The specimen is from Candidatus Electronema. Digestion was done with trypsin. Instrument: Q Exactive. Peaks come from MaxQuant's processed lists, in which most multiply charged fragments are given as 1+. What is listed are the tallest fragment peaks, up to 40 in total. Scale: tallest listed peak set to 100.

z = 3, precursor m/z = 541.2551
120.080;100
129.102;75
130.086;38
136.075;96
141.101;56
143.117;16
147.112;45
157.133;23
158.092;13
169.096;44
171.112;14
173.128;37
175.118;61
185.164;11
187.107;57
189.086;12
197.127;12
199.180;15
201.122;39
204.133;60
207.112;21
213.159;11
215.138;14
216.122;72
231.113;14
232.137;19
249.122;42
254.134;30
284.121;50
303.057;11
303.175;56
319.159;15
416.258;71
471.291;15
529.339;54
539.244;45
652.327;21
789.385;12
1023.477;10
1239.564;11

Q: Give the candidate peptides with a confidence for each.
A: PADVSEYAHLGYDGK
Match probability: 0.99
Alternatives: none

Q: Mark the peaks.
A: y1-H2O 129.102 | y1-NH3 130.086 | Imm-Y 136.075 | a2 141.101 | y1 147.112 | b2 169.096 | y2-NH3 187.107 | y2 204.133 | b3 284.121 | y3 319.159 | y5 539.244 | y6 652.327 | y7 789.385 | y9 1023.477 | y11 1239.564

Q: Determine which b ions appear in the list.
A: b2 and b3.

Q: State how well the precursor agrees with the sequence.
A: The error is +0.9 ppm, given a calculated m/z of 541.2546.